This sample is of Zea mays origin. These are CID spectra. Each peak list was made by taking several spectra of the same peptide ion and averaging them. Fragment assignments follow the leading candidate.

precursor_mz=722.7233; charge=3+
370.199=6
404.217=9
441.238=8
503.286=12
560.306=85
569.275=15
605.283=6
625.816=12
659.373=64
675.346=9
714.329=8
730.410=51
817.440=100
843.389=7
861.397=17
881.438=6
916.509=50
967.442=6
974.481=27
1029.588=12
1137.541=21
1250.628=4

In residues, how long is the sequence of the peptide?
22 residues long.

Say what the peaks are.
370.199 -> b4; 404.217 -> y4; 441.238 -> b5; 503.286 -> y5; 560.306 -> y6; 659.373 -> y7; 714.329 -> b8; 730.410 -> y8; 817.440 -> y9; 843.389 -> b9-H2O; 861.397 -> b9; 916.509 -> y10; 974.481 -> b10; 1029.588 -> y11; 1137.541 -> b11; 1250.628 -> b12

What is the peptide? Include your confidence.
GIAQASEGFLYLVSAVGVTGAR, probability 99%

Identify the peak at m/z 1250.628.
The signal at m/z 1250.628 is annotated b12: the first 12 residues (GIAQASEGFLYL), charge 1+.

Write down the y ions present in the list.
y4, y5, y6, y7, y8, y9, y10 and y11.

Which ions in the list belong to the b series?
b4, b5, b8, b9, b10, b11 and b12.